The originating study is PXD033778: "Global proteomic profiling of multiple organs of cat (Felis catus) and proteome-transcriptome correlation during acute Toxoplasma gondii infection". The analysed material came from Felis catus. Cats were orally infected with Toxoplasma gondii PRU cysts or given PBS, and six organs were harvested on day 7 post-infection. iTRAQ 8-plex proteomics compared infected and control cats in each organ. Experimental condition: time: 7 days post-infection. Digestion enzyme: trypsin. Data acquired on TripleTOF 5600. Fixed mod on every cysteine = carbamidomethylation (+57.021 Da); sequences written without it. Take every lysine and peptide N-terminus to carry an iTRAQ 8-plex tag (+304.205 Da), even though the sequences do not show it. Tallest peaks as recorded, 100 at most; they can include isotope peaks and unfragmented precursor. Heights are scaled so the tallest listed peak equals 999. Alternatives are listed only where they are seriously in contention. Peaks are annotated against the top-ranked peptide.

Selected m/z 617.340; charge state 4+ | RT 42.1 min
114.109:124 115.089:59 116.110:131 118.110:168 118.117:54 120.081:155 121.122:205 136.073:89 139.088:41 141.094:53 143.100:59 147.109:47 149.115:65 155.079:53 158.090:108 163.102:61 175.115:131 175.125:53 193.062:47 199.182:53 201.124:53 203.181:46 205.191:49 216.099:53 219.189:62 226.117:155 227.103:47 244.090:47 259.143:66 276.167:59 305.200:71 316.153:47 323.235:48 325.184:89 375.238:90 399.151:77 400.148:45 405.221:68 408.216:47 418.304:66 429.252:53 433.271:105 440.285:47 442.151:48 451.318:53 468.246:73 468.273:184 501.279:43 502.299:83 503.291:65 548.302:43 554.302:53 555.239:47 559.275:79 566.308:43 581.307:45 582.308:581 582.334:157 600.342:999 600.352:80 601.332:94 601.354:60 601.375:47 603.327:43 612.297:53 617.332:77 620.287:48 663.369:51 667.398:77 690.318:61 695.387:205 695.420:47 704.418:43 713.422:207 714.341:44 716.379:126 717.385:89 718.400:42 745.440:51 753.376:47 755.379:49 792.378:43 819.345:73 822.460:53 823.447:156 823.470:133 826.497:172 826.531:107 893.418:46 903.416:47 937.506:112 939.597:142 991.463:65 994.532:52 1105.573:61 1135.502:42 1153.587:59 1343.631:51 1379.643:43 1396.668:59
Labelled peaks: y2 +TR 276.167; y3 +V 375.238; y4 +Q 503.291; y5 +P 600.342; y6 +I 713.422; y7 +I 826.531; y8 +L 939.597; y15^2 822.460; b1 +Y 468.273; b2 +N 582.308; b4 +IQ 823.470; b5 +N 937.506; b7 +TD 1153.587; y1-17 158.090; y2-17 259.143; y5-18 582.334; y6-18 695.420; b10-18 1396.668; a1 440.285; a3 667.398; SL internal 201.124; NT internal 216.099; PQ internal 226.117; immonium Y 136.073; tag reporter 114.109; tag reporter 116.110; tag reporter 118.110; tag reporter 118.117; tag reporter 121.122
Assignment: YNIQNTDSSSLLIIPQVTR, 99%
Modified residues: only the fixed ones
Matched intensity: 49%
Backbone bonds with an ion: 12 of 18
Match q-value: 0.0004
Protein: Titin (TTN, A0ABI8A553)
Residues: 29461-29479
Species: Felis catus
Neutral mass: 2465.331 Da